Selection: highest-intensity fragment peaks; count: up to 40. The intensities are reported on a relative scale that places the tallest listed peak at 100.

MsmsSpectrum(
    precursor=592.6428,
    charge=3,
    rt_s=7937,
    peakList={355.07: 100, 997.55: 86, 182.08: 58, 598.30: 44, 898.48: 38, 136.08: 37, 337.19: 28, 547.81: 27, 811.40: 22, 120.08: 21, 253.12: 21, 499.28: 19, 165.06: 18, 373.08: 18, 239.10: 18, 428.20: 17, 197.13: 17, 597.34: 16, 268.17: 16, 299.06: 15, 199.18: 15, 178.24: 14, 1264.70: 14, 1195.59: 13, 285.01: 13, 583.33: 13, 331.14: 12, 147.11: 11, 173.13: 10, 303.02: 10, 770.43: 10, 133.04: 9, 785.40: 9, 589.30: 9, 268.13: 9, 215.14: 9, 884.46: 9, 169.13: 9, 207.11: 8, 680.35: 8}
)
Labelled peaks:
* 182.08 = y_1+
* 253.12 = y_2+
* 770.43 = b_7+
* 898.48 = b_8+
* 997.55 = b_9+
* 499.28 = b_9++
* 547.81 = b_10++
* 597.34 = b_11++
* 1264.70 = b_12+
* 173.13 = a_2+
* 169.13 = internal VP-CO
* 197.13 = internal VP
* 268.17 = internal PVA
* 331.14 = internal VAC[Carbamidomethyl]
* 428.20 = internal PVAC[Carbamidomethyl]
* 598.30 = internal PVAC[Carbamidomethyl]VA
* 120.08 = Imm-F
* 133.04 = Imm-C(cam)
* 136.08 = Imm-Y
Hits:
#1 ISFVHSVQVPVAC[Carbamidomethyl]VAY (near certain)
Modifications: carbamidomethylation on C13
Theoretical neutral mass: 1774.9076 Da
Cleavages seen: 8 of 15
Source protein: Vitellogenin-1 (vit-1, P55155)
Species: Caenorhabditis elegans
Observed mass: 1774.907 Da

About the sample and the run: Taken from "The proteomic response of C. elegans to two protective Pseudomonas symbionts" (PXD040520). Origin (species): Caenorhabditis elegans. About 1,500 worms per replicate were lysed with SDS/guanidinium buffer, sonicated with glass beads, reduced, alkylated and digested by SP3. Label-free DDA HCD nanoLC-MS/MS used a 2 h gradient on a 50 cm C18 column with an Orbitrap Fusion Lumos. Recorded for this sample: material: whole body; genotype: wild type; treatment: Pseudomonas lurida MYb11; time: 12 h post L4 (young adult); medium: peptone-free medium plates. Cleavage enzyme: trypsin. Which instrument and fragmentation? Orbitrap Fusion Lumos and HCD.